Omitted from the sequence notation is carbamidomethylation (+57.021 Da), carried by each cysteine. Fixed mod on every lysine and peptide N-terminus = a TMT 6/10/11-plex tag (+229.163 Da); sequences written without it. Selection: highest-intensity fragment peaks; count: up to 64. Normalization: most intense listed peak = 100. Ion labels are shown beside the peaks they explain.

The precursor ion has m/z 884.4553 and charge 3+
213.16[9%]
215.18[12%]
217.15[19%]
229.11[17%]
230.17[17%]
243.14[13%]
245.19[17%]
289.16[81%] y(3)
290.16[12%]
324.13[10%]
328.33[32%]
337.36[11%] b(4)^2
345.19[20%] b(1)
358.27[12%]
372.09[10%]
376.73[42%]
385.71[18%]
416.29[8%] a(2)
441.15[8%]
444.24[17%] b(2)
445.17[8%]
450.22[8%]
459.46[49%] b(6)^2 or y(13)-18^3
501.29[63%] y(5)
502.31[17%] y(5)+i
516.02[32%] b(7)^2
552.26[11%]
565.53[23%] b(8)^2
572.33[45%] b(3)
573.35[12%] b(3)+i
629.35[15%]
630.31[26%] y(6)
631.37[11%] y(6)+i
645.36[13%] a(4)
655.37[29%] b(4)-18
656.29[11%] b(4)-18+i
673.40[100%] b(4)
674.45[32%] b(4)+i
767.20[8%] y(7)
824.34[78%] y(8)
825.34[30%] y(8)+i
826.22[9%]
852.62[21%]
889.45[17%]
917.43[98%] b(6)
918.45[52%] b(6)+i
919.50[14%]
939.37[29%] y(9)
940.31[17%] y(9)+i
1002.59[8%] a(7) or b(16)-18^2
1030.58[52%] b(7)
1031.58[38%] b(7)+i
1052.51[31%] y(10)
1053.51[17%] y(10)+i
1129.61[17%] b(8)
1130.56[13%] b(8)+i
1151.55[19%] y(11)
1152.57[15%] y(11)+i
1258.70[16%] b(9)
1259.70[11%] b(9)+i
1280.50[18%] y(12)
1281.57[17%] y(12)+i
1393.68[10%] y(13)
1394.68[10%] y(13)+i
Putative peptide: DVQTPFLVELEVLDGHEPDGGR (confident)
Elemental formula: C114[13C]4H184N29[15N]O39
Calculated monoisotopic mass: 2650.3442 Da
Precursor mass error: -0.0 ppm
Bonds covered: 17 of 21
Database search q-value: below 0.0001
Measured neutral mass: 2650.344 Da
Order taken from the database: P5-F6, P18-D19, G20-R22

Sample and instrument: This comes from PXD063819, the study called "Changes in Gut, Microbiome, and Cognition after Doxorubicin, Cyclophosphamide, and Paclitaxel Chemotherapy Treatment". The specimen is from Mus musculus. Protease for the digest: trypsin. The measurements were made on Orbitrap Eclipse. Low-resolution MS/MS; allow 0.5 m/z on fragment masses.